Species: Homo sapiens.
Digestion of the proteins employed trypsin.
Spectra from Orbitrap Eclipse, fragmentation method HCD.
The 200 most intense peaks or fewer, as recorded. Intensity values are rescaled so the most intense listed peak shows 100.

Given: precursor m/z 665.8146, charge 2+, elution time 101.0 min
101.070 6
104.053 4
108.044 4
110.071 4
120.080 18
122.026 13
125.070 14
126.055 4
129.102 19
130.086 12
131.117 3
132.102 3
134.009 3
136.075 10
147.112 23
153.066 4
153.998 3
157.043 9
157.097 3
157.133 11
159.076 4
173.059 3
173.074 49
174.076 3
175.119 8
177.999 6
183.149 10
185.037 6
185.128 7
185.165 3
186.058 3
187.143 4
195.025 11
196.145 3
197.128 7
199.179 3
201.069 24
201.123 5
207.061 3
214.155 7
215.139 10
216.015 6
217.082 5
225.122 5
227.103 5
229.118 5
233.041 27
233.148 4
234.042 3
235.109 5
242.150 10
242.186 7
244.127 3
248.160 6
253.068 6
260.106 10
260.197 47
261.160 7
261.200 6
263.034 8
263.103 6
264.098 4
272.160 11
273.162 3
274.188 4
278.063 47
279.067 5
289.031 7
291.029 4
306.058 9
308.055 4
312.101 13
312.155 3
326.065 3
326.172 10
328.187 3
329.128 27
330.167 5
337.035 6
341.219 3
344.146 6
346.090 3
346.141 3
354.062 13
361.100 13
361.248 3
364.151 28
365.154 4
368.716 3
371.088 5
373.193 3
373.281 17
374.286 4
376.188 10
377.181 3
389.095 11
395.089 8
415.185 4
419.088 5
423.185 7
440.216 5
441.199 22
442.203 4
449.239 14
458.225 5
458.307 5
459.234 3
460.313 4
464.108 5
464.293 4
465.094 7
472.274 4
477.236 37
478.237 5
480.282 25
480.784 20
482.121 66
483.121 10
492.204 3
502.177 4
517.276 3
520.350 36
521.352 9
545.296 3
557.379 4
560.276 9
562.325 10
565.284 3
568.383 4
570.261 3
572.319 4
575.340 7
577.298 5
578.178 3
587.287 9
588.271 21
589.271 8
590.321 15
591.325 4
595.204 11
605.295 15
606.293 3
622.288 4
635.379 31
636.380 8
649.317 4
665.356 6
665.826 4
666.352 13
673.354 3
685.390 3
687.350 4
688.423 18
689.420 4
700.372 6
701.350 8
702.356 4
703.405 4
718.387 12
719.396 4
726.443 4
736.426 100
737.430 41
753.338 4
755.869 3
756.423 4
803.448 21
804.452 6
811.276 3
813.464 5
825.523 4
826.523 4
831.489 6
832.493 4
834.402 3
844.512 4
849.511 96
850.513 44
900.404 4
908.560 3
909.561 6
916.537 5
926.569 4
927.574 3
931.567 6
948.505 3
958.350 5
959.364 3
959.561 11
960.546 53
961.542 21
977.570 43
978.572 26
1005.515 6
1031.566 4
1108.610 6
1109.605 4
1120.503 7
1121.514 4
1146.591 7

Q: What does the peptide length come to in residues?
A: It has 10 residues.

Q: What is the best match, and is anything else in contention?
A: C[+119.0041]MQLTDFILK
P(correct): 90%

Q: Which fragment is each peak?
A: imm(Q) (101.070); imm(M) (104.053); imm(F) (120.080); y1-H2O (129.102); y1-NH3 (130.086); y1 (147.112); int LT-CO (187.143); a1 (195.025); int LT-H2O (197.128); int QL-CO (214.155); int LT (215.139); int TD (217.082); int DF-CO (235.109); int QL (242.150); y2-H2O (242.186); int MQ (260.106); y2 (260.197); int FI (261.160); y2 isotope (261.200); int DF (263.103); int LTD-H2O (312.155); a2 (326.065); int LTD (330.167); int TDF-H2O (346.141); b2 (354.062); int TDF (364.151); int TDF isotope (365.154); y6++ (368.716); int MQL (373.193); y3 (373.281); y3 isotope (374.286); int DFI (376.188); int QLTD (458.225); b3-H2O (464.108); b3-NH3 (465.094); int LTDF (477.236); int LTDF isotope (478.237); y8-H2O++ (480.282); y8-H2O++ isotope (480.784); b3 (482.121); b3 isotope (483.121); y4 (520.350); y4 isotope (521.352); b4-NH3 (578.178); b4 (595.204); y5 (635.379); y5 isotope (636.380); y6 (736.426); y6 isotope (737.430); b6 (811.276); y7 (849.511); y7 isotope (850.513); b7 (958.350); y8-H2O (959.561); y8-NH3 (960.546); y8-NH3 isotope (961.542); y8 (977.570); y8 isotope (978.572); y9 (1108.610); y9 isotope (1109.605)

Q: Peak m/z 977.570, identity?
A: The annotation at m/z 977.570 is y8, which stands for the last 8 residues (QLTDFILK), charge 1+.

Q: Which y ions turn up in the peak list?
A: y1, y2, y3, y4, y5, y6, y7, y8 and y9.

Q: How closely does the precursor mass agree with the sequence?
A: The calculated m/z is 665.8138, so the error is +1.2 ppm.

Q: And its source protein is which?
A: Large ribosomal subunit protein eL14 (RPL14, P50914), residues 54 to 63.